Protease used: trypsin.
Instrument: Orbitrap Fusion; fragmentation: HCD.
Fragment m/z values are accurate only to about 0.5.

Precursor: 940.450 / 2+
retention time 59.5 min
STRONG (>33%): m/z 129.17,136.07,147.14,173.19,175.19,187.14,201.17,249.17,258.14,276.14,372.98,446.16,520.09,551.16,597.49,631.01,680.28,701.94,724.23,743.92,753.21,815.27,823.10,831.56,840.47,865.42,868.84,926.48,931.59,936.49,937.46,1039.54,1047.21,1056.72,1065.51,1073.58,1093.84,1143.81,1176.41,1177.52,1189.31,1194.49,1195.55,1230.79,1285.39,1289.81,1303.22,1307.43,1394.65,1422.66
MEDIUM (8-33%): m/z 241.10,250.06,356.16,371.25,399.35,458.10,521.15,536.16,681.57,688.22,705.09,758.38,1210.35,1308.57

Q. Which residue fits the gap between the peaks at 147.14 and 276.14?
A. Observed 129.00, residue mass 129.04, matched to glutamate (E).

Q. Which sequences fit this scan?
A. SLQEDLEEAGKEFQEK
Certainty: 0.99

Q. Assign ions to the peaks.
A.
147.14 → y1
276.14 → y2
551.16 → y4
680.28 → y5
865.42 → y7
936.49 → y8
1065.51 → y9
1194.49 → y10
1422.66 → y12
840.47 → y14(2+)
201.17 → b2
458.10 → b4
815.27 → b7
173.19 → a2
931.59 → parent-H2O(2+)
937.46 → y8+i
1195.55 → y10+i